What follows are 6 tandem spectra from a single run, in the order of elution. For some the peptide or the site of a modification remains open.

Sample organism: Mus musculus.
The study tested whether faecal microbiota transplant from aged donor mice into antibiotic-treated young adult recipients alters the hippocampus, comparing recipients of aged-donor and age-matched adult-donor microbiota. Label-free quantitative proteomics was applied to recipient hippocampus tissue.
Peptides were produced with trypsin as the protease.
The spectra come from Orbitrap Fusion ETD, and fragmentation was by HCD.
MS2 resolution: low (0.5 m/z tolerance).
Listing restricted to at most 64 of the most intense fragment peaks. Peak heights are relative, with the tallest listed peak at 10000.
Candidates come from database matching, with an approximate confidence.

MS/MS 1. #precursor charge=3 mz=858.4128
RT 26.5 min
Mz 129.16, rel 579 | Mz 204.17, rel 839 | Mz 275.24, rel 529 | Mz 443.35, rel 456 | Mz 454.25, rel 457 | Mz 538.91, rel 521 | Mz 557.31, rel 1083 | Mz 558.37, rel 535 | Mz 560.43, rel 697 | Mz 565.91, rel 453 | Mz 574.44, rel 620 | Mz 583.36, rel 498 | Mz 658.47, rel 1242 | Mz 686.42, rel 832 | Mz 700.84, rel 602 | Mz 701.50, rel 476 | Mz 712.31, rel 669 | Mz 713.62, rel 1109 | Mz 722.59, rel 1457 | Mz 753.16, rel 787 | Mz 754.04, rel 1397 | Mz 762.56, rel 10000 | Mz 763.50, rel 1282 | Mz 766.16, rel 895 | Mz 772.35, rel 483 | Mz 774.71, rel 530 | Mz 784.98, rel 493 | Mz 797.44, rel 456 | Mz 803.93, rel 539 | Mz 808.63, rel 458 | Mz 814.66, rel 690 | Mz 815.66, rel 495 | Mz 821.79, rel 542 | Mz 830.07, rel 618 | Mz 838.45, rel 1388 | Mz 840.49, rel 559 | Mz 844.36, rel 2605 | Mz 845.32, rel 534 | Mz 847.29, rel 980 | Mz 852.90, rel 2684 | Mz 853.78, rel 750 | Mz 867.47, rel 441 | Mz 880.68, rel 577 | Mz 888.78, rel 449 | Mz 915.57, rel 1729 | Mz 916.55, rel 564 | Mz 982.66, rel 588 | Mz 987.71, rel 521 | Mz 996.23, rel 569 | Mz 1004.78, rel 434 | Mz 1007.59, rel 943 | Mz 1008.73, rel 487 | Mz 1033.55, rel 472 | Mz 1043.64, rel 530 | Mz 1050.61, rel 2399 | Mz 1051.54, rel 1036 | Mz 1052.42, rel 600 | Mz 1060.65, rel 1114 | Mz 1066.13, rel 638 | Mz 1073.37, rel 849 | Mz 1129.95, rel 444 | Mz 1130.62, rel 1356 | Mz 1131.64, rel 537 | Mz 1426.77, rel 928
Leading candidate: [+43.0058]-SEGHEEKPLPPAQSQTQEGGPAAGK, probability 60%; anything else, probability 40%
Precursor neutral mass: 2572.217 Da
Fragment assignments: 762.56 (y16++) | 1050.61 (b9+) | 915.57 (y10+) | 722.59 (b13++) | 1130.62 (y12+) | 658.47 (b12++) | 1060.65 (y21++) | 713.62 (b13-H2O++ or y15++) | 557.31 (y7+) | 1051.54 (b9+ isotope) | 1426.77 (y15+) | 766.16 (b14++) | 204.17 (y2+) | 686.42 (y8+) | 712.31 (b6+) | 1066.13 (b20++) | 574.44 (b10++) | 830.07 (b15++) | 129.16 (y1-H2O+) | 880.68 (b16++) | 996.23 (y20++) | 916.55 (y10+ isotope) | 840.49 (b7+) | 1131.64 (y12+ isotope) | 558.37 (y7+ isotope) | 1043.64 (y11+) | 275.24 (y3+) | 583.36 (b5+) | 1033.55 (b9-NH3+) | 454.25 (b4+) | 797.44 (y9-NH3+) | 443.35 (y5+) | 565.91 (y12++) | 867.47 (y18++)

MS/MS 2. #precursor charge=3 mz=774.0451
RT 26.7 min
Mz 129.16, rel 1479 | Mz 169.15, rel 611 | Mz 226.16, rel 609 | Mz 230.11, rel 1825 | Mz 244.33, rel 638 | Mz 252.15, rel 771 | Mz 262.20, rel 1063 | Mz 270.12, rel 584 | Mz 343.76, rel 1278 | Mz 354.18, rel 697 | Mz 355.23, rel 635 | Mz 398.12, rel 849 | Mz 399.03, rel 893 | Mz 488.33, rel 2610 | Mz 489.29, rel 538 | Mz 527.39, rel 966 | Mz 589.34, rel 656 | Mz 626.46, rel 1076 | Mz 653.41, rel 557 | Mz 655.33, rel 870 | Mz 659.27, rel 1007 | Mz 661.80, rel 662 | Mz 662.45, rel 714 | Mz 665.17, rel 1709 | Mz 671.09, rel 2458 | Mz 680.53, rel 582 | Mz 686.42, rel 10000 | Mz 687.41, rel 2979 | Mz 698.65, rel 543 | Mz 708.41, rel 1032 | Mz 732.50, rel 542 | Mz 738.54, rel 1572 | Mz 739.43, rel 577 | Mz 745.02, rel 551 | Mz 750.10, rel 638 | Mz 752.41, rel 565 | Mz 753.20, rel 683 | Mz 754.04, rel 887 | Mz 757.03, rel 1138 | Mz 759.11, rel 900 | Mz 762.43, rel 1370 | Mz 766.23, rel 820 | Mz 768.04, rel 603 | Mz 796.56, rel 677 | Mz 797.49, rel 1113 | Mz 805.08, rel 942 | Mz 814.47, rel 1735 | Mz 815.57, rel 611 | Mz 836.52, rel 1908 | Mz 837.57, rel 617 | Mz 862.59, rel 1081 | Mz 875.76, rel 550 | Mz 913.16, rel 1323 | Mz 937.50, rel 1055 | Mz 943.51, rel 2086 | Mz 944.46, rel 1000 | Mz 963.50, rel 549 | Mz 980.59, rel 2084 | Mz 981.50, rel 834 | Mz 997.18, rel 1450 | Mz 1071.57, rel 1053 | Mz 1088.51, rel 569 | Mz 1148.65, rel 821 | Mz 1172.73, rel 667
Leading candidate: unidentified
Precursor neutral mass: 2319.113 Da

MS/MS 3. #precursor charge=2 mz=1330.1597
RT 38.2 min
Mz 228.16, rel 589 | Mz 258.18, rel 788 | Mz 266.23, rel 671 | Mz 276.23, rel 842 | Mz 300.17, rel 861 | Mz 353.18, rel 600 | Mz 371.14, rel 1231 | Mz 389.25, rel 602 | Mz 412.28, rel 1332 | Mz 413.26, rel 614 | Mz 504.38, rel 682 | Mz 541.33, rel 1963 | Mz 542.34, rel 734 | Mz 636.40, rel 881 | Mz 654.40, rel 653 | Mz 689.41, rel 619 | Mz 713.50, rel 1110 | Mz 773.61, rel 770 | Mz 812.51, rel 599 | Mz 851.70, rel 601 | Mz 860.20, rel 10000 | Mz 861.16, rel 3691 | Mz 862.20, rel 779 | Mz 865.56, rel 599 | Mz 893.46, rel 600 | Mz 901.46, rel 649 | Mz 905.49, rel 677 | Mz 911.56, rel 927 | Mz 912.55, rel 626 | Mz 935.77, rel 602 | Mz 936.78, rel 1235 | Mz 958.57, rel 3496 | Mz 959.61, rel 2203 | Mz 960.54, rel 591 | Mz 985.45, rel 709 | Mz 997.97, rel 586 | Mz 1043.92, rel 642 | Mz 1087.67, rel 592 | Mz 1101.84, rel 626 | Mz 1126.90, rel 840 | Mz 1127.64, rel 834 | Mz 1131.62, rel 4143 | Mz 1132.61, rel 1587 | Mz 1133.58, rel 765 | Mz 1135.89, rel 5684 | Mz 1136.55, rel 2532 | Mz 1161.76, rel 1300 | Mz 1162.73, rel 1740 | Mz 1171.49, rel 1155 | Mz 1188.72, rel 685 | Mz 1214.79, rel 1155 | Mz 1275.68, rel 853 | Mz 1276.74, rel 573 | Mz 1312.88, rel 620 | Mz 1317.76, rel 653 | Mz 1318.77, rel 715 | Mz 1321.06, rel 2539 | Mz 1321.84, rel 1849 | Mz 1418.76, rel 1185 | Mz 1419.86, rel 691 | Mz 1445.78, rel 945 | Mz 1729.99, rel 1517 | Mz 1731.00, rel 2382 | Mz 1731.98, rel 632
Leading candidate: ETSAPSVQEPTLTETEPQTKLDEK selected as M+1, probability 99%
Formula: C112H184N28O46; Share of listed intensity explained: 35%; Precursor neutral mass: 2658.305 Da (M+1 peak)
Fragment assignments: 1135.89 (y20++) | 958.57 (y8+) | 959.61 (y8+ isotope) | 1729.99 (y15+) | 371.14 (b4-H2O+) | 1418.76 (y12+) | 1171.49 (y21++ or y10-NH3+) | 1214.79 (y22++) | 911.56 (b9-H2O+) | 300.17 (b3-H2O+) | 276.23 (y2+) | 1126.90 (y20-H2O++) | 1127.64 (b11+) | 258.18 (y2-H2O+) | 1419.86 (y12+ isotope) | 1188.72 (y10+) | 504.38 (y4+) | 654.40 (b7-H2O+) | 1317.76 (y11+) | 901.46 (a9+) | 1043.92 (y18++) | 389.25 (b4+) | 865.56 (y15++) | 1087.67 (y9+)

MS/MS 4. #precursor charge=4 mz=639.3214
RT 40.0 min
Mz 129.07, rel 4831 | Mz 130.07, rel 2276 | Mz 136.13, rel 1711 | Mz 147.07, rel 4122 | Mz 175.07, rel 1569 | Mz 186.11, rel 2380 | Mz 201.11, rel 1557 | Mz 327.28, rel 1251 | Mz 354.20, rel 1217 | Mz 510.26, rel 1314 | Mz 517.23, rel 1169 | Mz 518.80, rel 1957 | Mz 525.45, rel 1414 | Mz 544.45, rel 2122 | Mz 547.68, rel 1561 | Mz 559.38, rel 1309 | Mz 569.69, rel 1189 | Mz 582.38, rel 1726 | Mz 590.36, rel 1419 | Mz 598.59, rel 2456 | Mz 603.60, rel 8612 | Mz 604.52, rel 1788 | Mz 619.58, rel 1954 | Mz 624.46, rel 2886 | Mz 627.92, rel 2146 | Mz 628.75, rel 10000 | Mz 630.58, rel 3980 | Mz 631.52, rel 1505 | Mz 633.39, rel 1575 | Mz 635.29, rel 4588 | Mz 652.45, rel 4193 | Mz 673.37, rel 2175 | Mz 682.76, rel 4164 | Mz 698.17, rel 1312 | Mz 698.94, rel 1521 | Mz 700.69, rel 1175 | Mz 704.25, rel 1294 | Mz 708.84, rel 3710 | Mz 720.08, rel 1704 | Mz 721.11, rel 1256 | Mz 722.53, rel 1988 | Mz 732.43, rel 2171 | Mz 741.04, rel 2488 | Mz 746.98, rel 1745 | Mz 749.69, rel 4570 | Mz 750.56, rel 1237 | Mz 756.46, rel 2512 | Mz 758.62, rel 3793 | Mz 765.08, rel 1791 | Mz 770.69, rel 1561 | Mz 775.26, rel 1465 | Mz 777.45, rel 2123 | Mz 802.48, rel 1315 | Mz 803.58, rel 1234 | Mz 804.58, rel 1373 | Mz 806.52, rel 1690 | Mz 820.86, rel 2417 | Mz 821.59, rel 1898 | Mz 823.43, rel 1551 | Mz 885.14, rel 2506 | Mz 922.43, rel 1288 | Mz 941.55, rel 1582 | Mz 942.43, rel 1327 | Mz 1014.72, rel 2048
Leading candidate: [+43.0058]-THDLYIQSHISENREEIEAVK, probability 70%; anything else, probability 30%
Precursor neutral mass: 2553.256 Da
Fragment assignments: 129.07 (y1-H2O+) | 652.45 (y11++) | 682.76 (y17+++) | 147.07 (y1+) | 758.62 (y19+++) | 708.84 (y12++) | 885.14 (y15++) | 820.86 (y14++) | 673.37 (b5+) | 777.45 (y13++) | 544.45 (y9++) | 136.13 (immonium Y) | 941.55 (y16++) | 510.26 (b4+) | 559.38 (y5+)

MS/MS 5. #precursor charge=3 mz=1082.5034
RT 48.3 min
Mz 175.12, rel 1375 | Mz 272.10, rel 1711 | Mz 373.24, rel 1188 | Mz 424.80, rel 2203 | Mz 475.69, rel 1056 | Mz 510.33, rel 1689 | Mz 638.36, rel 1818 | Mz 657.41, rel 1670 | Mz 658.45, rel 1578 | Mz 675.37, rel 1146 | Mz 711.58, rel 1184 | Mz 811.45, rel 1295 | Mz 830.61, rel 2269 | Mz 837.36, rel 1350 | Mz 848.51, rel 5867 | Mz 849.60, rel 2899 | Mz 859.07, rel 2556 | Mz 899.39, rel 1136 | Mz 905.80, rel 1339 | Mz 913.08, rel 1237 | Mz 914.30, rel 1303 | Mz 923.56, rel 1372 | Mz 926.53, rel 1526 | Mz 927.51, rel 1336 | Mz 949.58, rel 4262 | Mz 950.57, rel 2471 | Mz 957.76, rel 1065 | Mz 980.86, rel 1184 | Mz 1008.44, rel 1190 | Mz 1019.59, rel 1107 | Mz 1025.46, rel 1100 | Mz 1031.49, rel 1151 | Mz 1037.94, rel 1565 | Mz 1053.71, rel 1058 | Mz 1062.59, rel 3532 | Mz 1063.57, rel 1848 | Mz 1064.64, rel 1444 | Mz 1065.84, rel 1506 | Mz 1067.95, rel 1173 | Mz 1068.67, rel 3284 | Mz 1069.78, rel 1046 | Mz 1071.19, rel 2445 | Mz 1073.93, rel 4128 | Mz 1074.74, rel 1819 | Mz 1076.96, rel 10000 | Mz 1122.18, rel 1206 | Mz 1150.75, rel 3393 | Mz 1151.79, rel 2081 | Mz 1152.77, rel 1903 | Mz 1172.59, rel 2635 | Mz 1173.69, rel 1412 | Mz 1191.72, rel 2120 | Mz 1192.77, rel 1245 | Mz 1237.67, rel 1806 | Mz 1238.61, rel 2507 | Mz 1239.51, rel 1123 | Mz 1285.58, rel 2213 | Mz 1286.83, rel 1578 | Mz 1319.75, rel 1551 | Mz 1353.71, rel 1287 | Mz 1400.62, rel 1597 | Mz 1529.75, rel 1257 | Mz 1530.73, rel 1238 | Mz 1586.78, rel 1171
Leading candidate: [+43.0058]-YSEERESTFLDEGPNEQEITPLQHTPR, probability 50%; anything else, probability 50%
Precursor neutral mass: 3244.488 Da
Fragment assignments: 1076.96 (prec-H2O+++) | 848.51 (y7+) | 949.58 (y8+) | 1062.59 (y9+) | 849.60 (y7+ isotope) | 1172.59 (b9+) | 859.07 (y15++) | 950.57 (y8+ isotope) | 830.61 (y14++) | 1285.58 (b10+) | 424.80 (y7++) | 1191.72 (y10+) | 1063.57 (y9+ isotope) | 638.36 (y5+) | 272.10 (y2+) | 510.33 (y4+) | 1400.62 (b11+) | 1037.94 (y18++) | 1319.75 (y11+) | 175.12 (y1+) | 923.56 (y16++) | 837.36 (b6+) | 1529.75 (b12+) | 1192.77 (y10+ isotope) | 1530.73 (b12+ isotope) | 1008.44 (b8-NH3+) | 373.24 (y3+) | 980.86 (y17++) | 1586.78 (b13+) | 899.39 (b15++) | 1025.46 (b8+)

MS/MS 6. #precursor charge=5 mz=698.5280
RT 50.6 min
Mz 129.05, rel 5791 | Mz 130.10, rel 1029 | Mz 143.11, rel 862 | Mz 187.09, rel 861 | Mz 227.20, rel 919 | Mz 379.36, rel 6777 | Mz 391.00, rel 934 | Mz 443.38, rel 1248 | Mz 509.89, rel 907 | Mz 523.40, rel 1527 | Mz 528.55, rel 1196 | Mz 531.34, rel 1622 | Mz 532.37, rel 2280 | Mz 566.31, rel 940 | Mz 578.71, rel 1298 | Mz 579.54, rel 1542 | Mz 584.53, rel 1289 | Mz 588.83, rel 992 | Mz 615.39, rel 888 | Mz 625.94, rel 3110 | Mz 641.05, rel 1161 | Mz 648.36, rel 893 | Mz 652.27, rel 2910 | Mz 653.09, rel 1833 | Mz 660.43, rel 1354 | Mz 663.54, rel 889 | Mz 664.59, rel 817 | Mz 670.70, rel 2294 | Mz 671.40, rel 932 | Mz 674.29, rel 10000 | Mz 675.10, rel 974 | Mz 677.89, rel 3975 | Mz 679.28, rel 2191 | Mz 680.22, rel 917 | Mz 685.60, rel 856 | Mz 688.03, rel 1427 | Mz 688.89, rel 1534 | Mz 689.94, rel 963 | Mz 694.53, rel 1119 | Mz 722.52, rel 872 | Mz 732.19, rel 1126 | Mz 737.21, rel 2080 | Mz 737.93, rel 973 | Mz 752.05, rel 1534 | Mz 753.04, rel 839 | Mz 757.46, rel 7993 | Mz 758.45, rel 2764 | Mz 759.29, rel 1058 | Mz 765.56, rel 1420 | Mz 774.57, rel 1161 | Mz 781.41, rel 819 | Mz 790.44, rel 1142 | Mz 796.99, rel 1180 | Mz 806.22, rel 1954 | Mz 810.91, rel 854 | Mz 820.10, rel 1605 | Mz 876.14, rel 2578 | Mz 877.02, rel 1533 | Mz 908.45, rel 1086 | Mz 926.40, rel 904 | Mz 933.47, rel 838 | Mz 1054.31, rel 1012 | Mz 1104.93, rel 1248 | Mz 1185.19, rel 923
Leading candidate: EGSSHNWQHITDQIGM[+57.0215]FC[+57.0215]FTGLKPEQVER, probability 25%; anything else, probability 75%
Precursor neutral mass: 3487.604 Da
Fragment assignments: 757.46 (y6+) | 379.36 (y6++) | 758.45 (y6+ isotope) | 532.37 (b9++) | 531.34 (y4+) | 660.43 (y5+) | 443.38 (y7++) | 528.55 (y9++) | 908.45 (b8-H2O+) | 588.83 (b10++) | 926.40 (b8+) | 187.09 (b2+) | 781.41 (b7-NH3+)